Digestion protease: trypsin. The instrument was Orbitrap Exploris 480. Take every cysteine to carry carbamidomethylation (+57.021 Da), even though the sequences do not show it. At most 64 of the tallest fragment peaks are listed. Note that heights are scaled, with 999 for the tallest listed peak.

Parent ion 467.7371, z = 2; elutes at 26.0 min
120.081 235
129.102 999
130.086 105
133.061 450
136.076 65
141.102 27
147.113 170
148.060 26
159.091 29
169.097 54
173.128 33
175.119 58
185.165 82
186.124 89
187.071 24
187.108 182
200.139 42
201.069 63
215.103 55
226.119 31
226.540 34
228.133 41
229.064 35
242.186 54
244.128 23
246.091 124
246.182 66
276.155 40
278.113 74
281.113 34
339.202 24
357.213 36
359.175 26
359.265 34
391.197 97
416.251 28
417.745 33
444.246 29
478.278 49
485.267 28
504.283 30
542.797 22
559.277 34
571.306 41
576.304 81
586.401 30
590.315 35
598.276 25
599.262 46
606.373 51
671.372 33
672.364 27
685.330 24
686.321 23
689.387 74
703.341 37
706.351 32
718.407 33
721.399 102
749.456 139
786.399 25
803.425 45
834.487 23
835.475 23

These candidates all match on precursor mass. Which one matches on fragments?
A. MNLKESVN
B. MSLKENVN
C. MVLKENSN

Answer: A

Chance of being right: 0.99
Annotated peaks: 133.061: y1 | 215.103: y2-NH3 | 229.064: b2-NH3 | 246.091: b2 | 359.175: b3 | 444.246: internal KESV | 559.277: y5-NH3 | 576.304: y5 | 671.372: y6-H2O | 685.330: b6-H2O | 686.321: b6-NH3 | 689.387: y6 | 703.341: b6 | 786.399: y7-NH3 | 803.425: y7